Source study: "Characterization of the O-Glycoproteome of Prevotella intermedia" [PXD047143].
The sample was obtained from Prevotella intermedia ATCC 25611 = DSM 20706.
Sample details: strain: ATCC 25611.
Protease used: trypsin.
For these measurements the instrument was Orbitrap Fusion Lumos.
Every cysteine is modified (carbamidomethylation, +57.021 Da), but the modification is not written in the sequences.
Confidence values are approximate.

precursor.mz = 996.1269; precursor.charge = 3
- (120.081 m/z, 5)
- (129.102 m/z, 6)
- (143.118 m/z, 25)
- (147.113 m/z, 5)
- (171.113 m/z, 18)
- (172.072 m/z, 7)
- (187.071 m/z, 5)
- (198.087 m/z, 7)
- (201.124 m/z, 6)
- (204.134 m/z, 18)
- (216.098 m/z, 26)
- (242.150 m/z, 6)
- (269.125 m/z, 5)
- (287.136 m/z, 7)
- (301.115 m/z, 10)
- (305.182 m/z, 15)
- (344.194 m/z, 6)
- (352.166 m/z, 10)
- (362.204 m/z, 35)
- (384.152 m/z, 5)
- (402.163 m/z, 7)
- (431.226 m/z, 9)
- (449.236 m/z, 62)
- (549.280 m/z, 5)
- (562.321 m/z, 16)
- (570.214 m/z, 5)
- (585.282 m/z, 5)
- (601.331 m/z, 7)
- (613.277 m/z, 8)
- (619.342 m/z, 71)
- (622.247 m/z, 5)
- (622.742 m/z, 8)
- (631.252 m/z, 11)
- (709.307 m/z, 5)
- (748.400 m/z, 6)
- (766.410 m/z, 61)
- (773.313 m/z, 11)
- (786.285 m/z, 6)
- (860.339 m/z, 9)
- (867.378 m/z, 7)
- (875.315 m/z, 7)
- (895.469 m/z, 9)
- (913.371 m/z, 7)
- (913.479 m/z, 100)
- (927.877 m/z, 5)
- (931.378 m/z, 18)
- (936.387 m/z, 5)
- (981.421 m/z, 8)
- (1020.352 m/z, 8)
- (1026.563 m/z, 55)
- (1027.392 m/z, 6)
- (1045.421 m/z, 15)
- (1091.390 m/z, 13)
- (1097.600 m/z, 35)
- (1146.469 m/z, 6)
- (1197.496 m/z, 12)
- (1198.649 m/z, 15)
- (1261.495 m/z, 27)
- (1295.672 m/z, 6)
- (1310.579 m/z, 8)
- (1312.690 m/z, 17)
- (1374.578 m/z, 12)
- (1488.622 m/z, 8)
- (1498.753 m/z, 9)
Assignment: GIASM[Oxidation]HCSANTDLNGENTAIFFGLSGTGK
Est. probability: 99%
Modifications: oxidation on M5 | Formula: C125H196N36O45S2 | Monoisotopic mass: 2985.3597 Da | Mass error: -0.3 ppm | Explained intensity: 94% | Cleavages seen: 24 of 28 | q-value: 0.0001
Peak identities: 147.11 = y1, 204.13 = y2, 305.18 = y3, 362.20 = y4, 449.24 = y5, 562.32 = y6, 619.34 = y7, 766.41 = y8, 913.48 = y9, 1026.56 = y10, 1097.60 = y11, 1198.65 = y12, 1312.69 = y13, 1498.75 = y15, 171.11 = b2, 242.15 = b3, 613.28 = b6, 773.31 = b7, 860.34 = b8, 931.38 = b9, 1045.42 = b10, 1146.47 = b11, 1261.50 = b12, 631.25 = b12(2+), 1374.58 = b13, 1488.62 = b14, 129.10 = y1-18, 344.19 = y4-18, 431.23 = y5-18, 601.33 = y7-18, 748.40 = y8-18, 895.47 = y9-18, 1295.67 = y13-17, 549.28 = b6-64, 709.31 = b7-64, 867.38 = b9-64, 913.37 = b9-18, 981.42 = b10-64, 1197.50 = b12-64, 622.25 = b12-18(2+), 622.74 = b12-17(2+), 1310.58 = b13-64, 936.39 = b18-18(2+), 143.12 = a2, 585.28 = a6, 172.07 = internal-NG, 187.07 = internal-GE, 198.09 = internal-NT-18, 201.12 = internal-LS, 216.10 = internal-NT, 269.13 = internal-ANT-18, 287.14 = internal-ANT, 301.12 = internal-NGE, 352.17 = internal-FFG, 402.16 = internal-ANTD, 120.08 = Imm-F